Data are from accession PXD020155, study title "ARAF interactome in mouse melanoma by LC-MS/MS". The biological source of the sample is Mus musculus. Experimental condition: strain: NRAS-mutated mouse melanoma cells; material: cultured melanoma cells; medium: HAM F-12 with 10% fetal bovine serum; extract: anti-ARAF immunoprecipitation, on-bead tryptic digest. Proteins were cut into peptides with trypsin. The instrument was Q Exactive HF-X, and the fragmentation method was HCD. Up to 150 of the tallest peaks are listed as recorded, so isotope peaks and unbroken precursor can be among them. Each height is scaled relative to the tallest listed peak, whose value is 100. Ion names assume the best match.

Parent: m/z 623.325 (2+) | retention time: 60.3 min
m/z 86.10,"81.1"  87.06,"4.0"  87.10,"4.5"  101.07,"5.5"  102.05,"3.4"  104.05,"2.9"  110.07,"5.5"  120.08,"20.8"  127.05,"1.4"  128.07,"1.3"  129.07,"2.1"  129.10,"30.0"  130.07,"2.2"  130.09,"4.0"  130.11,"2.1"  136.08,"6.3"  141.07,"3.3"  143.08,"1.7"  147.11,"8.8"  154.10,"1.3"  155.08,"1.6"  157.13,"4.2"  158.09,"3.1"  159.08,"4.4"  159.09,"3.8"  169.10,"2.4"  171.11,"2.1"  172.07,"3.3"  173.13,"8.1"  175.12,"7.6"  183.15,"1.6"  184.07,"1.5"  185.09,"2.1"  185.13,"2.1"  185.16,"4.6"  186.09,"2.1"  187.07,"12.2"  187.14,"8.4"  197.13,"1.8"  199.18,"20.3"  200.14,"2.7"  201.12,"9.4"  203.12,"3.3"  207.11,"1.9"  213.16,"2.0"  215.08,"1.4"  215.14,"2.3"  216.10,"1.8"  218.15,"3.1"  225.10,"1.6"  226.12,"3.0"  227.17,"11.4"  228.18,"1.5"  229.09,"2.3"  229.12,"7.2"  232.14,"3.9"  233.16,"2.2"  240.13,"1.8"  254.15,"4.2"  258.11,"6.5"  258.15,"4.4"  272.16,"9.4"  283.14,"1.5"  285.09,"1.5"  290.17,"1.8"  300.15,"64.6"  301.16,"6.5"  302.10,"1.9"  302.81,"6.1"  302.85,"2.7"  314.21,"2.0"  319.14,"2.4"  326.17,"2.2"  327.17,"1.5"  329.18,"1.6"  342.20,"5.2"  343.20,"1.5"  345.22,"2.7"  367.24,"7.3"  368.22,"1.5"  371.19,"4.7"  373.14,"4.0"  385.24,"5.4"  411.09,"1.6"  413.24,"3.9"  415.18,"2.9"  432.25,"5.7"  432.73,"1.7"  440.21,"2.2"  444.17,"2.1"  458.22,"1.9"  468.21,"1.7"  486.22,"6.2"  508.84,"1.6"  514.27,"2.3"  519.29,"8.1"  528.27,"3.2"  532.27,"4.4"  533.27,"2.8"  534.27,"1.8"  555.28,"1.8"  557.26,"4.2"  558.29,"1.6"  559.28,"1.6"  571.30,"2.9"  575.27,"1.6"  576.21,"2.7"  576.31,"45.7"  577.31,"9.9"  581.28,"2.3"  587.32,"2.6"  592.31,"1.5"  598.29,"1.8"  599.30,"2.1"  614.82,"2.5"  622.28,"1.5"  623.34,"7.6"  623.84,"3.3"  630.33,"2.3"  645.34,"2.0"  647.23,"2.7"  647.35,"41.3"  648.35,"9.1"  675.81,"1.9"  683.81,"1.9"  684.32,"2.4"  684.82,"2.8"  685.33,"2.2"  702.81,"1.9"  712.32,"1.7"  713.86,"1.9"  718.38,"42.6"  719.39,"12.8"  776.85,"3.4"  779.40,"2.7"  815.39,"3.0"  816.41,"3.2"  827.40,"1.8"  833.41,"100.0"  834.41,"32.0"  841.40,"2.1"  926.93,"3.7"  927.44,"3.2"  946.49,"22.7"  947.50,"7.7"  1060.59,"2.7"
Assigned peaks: [(86.10, "imm. L/I"), (87.10, "imm. L/I isotope"), (101.07, "AG-CO internal"), (129.07, "AG internal"), (143.08, "AA internal"), (158.09, "y1-NH3"), (159.08, "a2"), (171.11, "LG internal"), (173.13, "SL-CO internal"), (175.12, "y1"), (187.07, "b2"), (199.18, "LI-CO internal"), (201.12, "SL internal"), (216.10, "AGS internal"), (227.17, "LI internal"), (228.18, "LI internal isotope"), (229.12, "DL internal"), (232.14, "y2"), (240.13, "SLG-H2O internal"), (258.11, "DAA internal"), (258.15, "SLG internal"), (272.16, "a3"), (300.15, "b3"), (301.16, "b3 isotope"), (342.20, "DLI internal"), (345.22, "y3"), (371.19, "IDAA internal"), (385.24, "a4"), (413.24, "b4"), (432.25, "y4"), (519.29, "y5"), (528.27, "b5"), (559.28, "y6-NH3"), (576.31, "y6"), (577.31, "y6 isotope"), (599.30, "b6"), (614.82, "parent-NH3++"), (647.35, "y7"), (648.35, "y7 isotope"), (718.38, "y8"), (719.39, "y8 isotope"), (833.41, "y9"), (834.41, "y9 isotope"), (946.49, "y10"), (947.50, "y10 isotope")]
Best match: ADLIDAAGSSLGR (0.99)
Calculated monoisotopic mass: 1244.6361 Da | Intensity explained: 67% | Species: Mus musculus | Precursor neutral mass: 1244.635 Da | Residues whose order the peaks leave open: A1-D2